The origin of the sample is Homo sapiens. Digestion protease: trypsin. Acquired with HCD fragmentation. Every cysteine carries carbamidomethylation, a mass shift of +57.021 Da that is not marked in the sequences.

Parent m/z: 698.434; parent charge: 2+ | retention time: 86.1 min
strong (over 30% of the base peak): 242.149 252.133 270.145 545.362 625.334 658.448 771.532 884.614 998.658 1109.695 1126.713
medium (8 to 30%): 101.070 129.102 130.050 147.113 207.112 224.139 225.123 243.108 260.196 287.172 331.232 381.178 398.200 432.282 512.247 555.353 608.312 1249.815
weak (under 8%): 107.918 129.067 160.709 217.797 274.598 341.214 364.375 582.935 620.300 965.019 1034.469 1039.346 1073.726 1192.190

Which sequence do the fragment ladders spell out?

Converting the precursor at m/z 698.434 (2+) to neutral mass gives 1394.853 Da.

Start at 19.018 (water plus a proton) and follow the y series from the C-terminus:
y1 147.113: +128.095 = K
y2 260.196: +113.083 = L/I
y3 331.232: +71.036 = A
y4 432.282: +101.050 = T
y5 545.362: +113.080 = L/I
y6 658.448: +113.086 = L/I
y7 771.532: +113.084 = L/I
y8 884.614: +113.082 = L/I
y9 998.658: +114.044 = N
y10 1126.713: +128.055 = Q
Going from the last y ion to the whole peptide (MH+): 269.15 = a stretch that the mass alone does not identify

Start at 1.007 (a proton) and follow the b series from the N-terminus:
b? 270.145: +269.138 = a stretch that the mass alone does not identify
b? 398.200: +128.055 = Q
b? 512.247: +114.047 = N
b? 625.334: +113.087 = L/I

Reading, N- to C-terminus: [gap 269.138]QNLLLLTALK (unresolved stretches are given as masses). Mass does not tell L from I, so L stands for either.

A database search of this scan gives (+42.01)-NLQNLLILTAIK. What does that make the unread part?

- (+42.01)-NL: calculated 269.138, observed 269.138
The peptide's calculated mass is 1394.850 Da.

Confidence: almost certain
Annotation:
- y1, 147.113
- y2, 260.196
- y3, 331.232
- y4, 432.282
- y5, 545.362
- y6, 658.448
- y7, 771.532
- y8, 884.614
- y9, 998.658
- y10, 1126.713
- b2, 270.145
- b3, 398.200
- b4, 512.247
- b5, 625.334
- y1-H2O, 129.102
- y10-NH3, 1109.695
- y10-NH3++, 555.353
- b2-H2O, 252.133
- b3-NH3, 381.178
- b5-NH3, 608.312
- a1, 129.067
- a2, 242.149
- int(QN), 243.108
- immonium Q, 101.070